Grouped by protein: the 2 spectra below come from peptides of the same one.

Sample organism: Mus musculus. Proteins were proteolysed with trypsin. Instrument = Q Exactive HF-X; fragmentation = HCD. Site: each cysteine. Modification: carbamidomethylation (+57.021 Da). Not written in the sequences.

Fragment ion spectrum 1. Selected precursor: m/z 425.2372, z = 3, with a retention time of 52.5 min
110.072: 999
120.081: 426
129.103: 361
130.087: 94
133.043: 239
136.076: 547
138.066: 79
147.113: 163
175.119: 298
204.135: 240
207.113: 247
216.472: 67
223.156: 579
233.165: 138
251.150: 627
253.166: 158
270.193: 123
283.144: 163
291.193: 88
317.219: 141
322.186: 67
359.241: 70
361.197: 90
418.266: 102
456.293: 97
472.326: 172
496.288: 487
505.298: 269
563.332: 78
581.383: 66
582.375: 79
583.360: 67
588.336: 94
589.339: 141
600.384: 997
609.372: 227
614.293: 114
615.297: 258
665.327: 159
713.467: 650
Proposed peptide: LRPELCSTLGK
Assignment confidence: near certain, 99%
Peaks accounted for: 147.11 y_1 | 204.14 y_2 | 317.22 y_3 | 418.27 y_4 | 505.30 y_5 | 665.33 y_6 | 270.19 b_2 | 496.29 b_4 | 609.37 b_5 | 129.10 y_1-H2O | 130.09 y_1-NH3 | 253.17 b_2-NH3 | 175.12 b_3-H2O++ | 133.04 immonium C(cam)

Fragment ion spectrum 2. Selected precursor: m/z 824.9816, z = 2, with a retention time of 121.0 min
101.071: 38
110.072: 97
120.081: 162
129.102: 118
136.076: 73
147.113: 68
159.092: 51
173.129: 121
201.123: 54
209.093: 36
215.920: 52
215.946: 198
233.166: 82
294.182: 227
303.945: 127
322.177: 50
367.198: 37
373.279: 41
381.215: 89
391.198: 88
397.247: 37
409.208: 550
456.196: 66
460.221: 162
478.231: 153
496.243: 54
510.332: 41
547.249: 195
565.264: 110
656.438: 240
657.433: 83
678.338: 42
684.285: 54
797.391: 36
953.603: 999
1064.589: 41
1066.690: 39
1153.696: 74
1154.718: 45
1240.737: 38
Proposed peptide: [Gln->pyro-Glu]-QPLSSSLPSLPSVLLK
Assignment confidence: near certain, 99%
Peaks accounted for: 147.11 y_1 | 373.28 y_3 | 656.44 y_6 | 953.60 y_9 | 1066.69 y_10 | 1240.74 y_12 | 209.09 b_2 | 322.18 b_3 | 409.21 b_4 | 496.24 b_5 | 129.10 y_1-H2O | 391.20 b_4-H2O | 478.23 b_5-H2O | 565.26 b_6-H2O | 678.34 b_7-H2O | 294.18 a_3 | 381.22 a_4 | 173.13 int. LS-CO | 201.12 int. LS | 397.25 int. LPSV | 510.33 int. PSVLL | 101.07 immonium Q

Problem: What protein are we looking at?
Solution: Collagen alpha-4(VI) chain (Col6a4, A2AX52).